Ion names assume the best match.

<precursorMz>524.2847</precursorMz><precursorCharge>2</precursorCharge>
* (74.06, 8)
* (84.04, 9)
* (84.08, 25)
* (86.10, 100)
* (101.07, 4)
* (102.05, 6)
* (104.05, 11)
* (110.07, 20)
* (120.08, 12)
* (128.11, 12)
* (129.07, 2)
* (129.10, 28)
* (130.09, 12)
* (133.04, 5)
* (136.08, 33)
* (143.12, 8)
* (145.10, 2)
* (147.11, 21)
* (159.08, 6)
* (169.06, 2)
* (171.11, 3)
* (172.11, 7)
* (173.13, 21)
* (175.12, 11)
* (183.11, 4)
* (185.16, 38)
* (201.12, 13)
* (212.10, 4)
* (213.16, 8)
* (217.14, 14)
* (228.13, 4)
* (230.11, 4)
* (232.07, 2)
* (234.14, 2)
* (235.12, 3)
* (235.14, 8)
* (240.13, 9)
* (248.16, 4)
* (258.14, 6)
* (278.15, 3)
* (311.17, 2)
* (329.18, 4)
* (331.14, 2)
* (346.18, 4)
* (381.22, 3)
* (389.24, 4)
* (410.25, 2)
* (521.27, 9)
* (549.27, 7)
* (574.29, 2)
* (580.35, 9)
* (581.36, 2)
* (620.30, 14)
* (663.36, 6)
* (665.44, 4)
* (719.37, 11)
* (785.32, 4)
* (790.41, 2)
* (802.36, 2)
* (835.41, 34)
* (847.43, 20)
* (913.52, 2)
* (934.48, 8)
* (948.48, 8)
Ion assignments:
  147.11 y1
  389.24 y3
  549.27 y4
  620.30 y5
  719.37 y6
  790.41 y7
  847.43 y8
  948.48 y9
  201.12 b2
  258.14 b3
  329.18 b4
  129.10 y1-H2O
  130.09 y1-NH3
  183.11 b2-H2O
  240.13 b3-H2O
  311.17 b4-H2O
  173.13 a2
  212.10 internal TGA-H2O
  228.13 internal GAV
  230.11 internal TGA
  331.14 internal VAC[Carbamidomethyl]
  74.06 imm. T
  84.04 imm. E-H2O
  84.08 imm. K-NH3
  86.10 imm. L/I
  102.05 imm. E
  133.04 imm. C(cam)
Candidate sequences:
#1 VTGAVAC[Carbamidomethyl]LEK	0.90
Formula: C44H78N12O15S; Mass error: +11.3 ppm; Bonds covered: 8 of 9; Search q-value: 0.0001; Protein: NOMO fifth transthyretin-like domain-containing protein (MEDL_7941, A0A8S3QCE9)

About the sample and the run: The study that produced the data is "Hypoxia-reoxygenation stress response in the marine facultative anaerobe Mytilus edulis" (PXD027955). The sample was taken from Mytilus edulis. Experimental condition: material: digestive gland mitochondria; extract: phosphoprotein enrichment; treatment: normoxic control. Protease: trypsin. Spectra were acquired on Q Exactive.